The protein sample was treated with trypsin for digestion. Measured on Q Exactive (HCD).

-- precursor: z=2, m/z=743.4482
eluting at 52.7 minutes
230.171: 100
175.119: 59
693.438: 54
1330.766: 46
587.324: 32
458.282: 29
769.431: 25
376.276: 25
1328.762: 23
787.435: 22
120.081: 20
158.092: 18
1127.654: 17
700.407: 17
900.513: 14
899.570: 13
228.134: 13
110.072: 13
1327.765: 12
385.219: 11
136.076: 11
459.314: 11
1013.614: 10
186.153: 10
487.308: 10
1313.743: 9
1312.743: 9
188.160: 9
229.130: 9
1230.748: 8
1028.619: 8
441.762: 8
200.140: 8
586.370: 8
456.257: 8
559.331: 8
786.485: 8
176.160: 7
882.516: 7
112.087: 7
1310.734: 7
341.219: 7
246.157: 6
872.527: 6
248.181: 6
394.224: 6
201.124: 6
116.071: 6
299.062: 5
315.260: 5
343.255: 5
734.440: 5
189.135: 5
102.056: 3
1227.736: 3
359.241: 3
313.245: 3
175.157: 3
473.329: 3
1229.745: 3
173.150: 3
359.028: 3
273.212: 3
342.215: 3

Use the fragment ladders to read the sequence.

The neutral mass is 1484.882 Da for the 2+ precursor at m/z 743.4482.

y series, C-terminal residue first, counted from water plus a proton (19.018):
y1 175.119: +156.101 = R
y2 246.157: +71.038 = A
y3 359.241: +113.084 = L/I
y5 586.370: +227.129 = a mass that would fit A + R, or L/I + N, or Q + V
y7 786.485: +200.115 = a mass that would fit L/I + S, or T + V
y8 899.570: +113.085 = L/I
y9 1028.619: +129.049 = E
Interval from the last y ion to the full peptide (MH+): 457.27 = a mass that would fit D + L/I, or E + V, or M + P, after taking off the terminal +229.16

b-ion ladder, read starting at the N-terminus, from a single proton (1.007):
b? 458.282: +457.275 = a mass that would fit D + L/I, or E + V, or M + P, after taking off the terminal +229.16
b? 587.324: +129.042 = E
b? 700.407: +113.083 = L/I
b? 787.435: +87.028 = S
b? 1013.614: +226.179 = tentatively L/I + L/I
b? 1127.654: +114.040 = N
Gap from the last b ion to MH+ - H2O: 340.22 = a stretch of undetermined residues

Between the cleavages of b 787.435 and y 586.370, by the precursor mass: 113.09 = L/I
Between the cleavages of b 1013.614 and y 586.370, by the precursor mass: 113.09 = L/I

What the steps support is <gap 457.275>ELSLLNLAR; they leave the rest open. I and L are not distinguished.

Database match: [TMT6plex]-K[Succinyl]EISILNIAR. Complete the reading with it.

457.275: [TMT6plex]-K[Succinyl], 457.274 by calculation
The whole peptide comes to 1484.877 Da, against 1484.882 measured.

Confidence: 90%
Peak identities: 102.056: imm. E | 112.087: imm. R-NH3 | 158.092: y1-NH3 | 175.119: y1 | 229.130: y2-NH3 | 230.171: tag ion | 246.157: y2 | 341.219: internal ILN | 342.215: y3-NH3 | 359.241: y3 | 441.762: b5-H2O^2 | 456.257: y4-NH3 | 458.282: b1 | 559.331: a2 | 586.370: y5 | 587.324: b2 | 700.407: b3 | 734.440: p-H2O^2 | 769.431: b4-H2O | 786.485: y7 | 787.435: b4 | 882.516: b5-H2O | 899.570: y8 | 1013.614: b6 | 1028.619: y9 | 1127.654: b7